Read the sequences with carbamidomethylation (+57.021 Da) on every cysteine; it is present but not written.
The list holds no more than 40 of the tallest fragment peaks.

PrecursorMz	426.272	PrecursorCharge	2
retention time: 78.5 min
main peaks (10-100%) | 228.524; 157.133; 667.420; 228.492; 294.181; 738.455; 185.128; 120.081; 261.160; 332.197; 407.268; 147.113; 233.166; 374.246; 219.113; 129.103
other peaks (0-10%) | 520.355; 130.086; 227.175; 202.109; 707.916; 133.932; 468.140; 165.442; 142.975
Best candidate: LAFLLFK
How sure: 99%
Next best: n/a
PTMs: none | Chemical formula: C45H70N8O8 | Share of listed intensity explained: 70% | Bond coverage: 6 of 6 | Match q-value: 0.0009 | Source protein: Large ribosomal subunit protein mL38 (MRPL38, Q96DV4) | Location: 268-274 | Neutral mass: 850.529 Da | Order not fixed by the main ion series: none
Assigned peaks:
immonium F 120.081
y1-H2O 129.103
y1-NH3 130.086
y1 147.113
a2 157.133
b2 185.128
int. AF 219.113
int. LL 227.175
int. FL-CO 233.166
int. FL 261.160
y2 294.181
b3 332.197
int. FLL 374.246
y3 407.268
y4 520.355
y5 667.420
y6 738.455

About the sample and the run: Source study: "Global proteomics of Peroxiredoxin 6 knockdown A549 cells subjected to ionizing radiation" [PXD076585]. Sample origin: Homo sapiens. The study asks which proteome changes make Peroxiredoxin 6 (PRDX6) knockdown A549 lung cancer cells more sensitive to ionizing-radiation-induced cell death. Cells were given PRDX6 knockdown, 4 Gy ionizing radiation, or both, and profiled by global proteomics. Conditions of this sample: strain: A549; material: cells. The protease here was trypsin. Note that the data were acquired on Orbitrap Exploris 480 with HCD fragmentation.